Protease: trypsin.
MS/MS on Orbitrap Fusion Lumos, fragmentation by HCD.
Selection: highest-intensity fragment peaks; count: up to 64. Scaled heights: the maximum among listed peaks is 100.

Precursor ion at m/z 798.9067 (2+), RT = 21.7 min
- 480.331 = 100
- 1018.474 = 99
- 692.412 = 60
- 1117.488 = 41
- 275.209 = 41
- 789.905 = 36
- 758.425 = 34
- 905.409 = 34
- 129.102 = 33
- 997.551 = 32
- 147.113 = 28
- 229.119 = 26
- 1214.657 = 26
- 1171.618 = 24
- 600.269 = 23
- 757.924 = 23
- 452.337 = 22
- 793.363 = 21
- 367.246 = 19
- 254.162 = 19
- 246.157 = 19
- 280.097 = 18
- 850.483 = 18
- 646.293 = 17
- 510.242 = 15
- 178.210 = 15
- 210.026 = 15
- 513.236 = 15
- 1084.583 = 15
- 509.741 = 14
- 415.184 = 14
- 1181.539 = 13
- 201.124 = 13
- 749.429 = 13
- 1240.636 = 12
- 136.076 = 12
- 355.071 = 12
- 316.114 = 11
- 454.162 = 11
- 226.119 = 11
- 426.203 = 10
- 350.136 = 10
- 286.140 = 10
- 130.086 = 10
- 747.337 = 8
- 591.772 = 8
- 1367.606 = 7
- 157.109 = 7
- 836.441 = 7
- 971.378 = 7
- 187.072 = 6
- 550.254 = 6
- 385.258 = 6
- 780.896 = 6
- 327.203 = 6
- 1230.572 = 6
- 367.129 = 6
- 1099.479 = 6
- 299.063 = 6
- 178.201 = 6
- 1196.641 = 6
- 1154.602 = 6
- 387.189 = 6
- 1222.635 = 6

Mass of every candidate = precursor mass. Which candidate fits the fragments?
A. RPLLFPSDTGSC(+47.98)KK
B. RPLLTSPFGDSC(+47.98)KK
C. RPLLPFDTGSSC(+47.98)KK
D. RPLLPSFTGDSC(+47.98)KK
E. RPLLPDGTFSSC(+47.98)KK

E.

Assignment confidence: probable, 90%
Identified fragments: 129.102 -> y1-H2O, 130.086 -> y1-NH3, 147.113 -> y1, 254.162 -> b2, 275.209 -> y2, 280.097 -> int. C(+47.98)K, 367.129 -> int. SC(+47.98)K, 367.246 -> b3, 426.203 -> y3, 452.337 -> a4, 454.162 -> int. SSC(+47.98)K, 480.331 -> b4, 513.236 -> y4, 600.269 -> y5, 692.412 -> b6, 747.337 -> y6, 749.429 -> b7, 789.905 -> parent-H2O 2+, 850.483 -> b8, 905.409 -> y8, 997.551 -> b9, 1084.583 -> b10, 1099.479 -> y10-H2O, 1117.488 -> y10, 1171.618 -> b11, 1230.572 -> y11